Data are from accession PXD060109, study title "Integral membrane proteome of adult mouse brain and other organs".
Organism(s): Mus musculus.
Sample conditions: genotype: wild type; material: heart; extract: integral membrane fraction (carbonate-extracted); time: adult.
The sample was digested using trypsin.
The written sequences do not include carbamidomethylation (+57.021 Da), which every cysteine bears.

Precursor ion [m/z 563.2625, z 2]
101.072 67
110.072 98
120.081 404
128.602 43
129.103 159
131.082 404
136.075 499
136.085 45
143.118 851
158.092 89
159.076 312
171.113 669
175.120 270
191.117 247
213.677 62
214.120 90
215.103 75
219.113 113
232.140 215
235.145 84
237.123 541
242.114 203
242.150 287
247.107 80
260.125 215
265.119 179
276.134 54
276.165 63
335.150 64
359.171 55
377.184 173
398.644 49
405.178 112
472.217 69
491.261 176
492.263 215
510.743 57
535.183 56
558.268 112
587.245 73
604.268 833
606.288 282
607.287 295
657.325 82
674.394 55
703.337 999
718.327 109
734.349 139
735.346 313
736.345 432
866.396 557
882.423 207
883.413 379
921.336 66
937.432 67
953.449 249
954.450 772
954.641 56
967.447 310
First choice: SATYVNT(fo)EGR (highly likely, 85%)
Mass error: +0.6 ppm; Intensity explained: 39%; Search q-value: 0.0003; Organism: Mus musculus; Measured neutral mass: 1124.510 Da
Fragment assignments:
703.337 y6
604.268 y5
866.396 y7
136.075 imm. Y
131.082 a2
159.076 b2
967.447 y8
175.120 y1
232.140 y2
260.125 b3
242.114 b3-H2O
377.184 YVN internal
405.178 b4-H2O
158.092 y1-NH3
587.245 y5-NH3
472.217 y4-H2O
510.743 y9-H2O^2+